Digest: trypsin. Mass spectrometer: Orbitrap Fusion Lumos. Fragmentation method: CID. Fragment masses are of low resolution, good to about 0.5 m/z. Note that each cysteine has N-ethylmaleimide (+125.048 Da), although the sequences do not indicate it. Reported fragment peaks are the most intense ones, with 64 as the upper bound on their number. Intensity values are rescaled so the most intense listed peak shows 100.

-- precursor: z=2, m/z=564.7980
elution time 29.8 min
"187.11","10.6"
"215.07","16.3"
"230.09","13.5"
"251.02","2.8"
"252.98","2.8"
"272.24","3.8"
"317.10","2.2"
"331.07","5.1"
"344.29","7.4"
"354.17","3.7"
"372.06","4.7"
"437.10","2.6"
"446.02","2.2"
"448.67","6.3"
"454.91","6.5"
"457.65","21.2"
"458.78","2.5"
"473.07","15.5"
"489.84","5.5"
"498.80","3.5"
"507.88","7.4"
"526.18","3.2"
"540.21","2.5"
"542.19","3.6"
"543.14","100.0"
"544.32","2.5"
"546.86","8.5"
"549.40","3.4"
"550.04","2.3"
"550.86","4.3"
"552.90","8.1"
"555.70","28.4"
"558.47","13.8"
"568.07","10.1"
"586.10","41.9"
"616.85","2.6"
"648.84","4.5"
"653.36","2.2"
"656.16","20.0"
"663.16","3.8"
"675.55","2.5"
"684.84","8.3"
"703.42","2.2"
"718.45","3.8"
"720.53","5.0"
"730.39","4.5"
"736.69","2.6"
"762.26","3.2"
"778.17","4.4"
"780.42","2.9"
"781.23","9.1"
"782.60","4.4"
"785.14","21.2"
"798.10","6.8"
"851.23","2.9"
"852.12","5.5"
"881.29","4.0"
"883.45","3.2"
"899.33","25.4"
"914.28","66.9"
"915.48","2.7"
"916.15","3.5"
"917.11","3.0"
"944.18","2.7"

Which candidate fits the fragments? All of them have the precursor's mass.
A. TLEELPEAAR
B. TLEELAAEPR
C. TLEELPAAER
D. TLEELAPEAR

(A)
b and y ion matches: 13 for A, 10 for B, 11 for C and 11 for D.

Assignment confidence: high, 99%
Matched peaks: 543.14 [y5]; 914.28 [y8]; 586.10 [b5]; 555.70 [prec-H2O(2+)]; 457.65 [y8(2+)]; 785.14 [y7]; 656.16 [y6]; 215.07 [b2]; 473.07 [b4]; 187.11 [a2]; 568.07 [b5-H2O]; 883.45 [b8]; 526.18 [y5-NH3]; 544.32 [y5 isotope]; 446.02 [y4]; 317.10 [y3]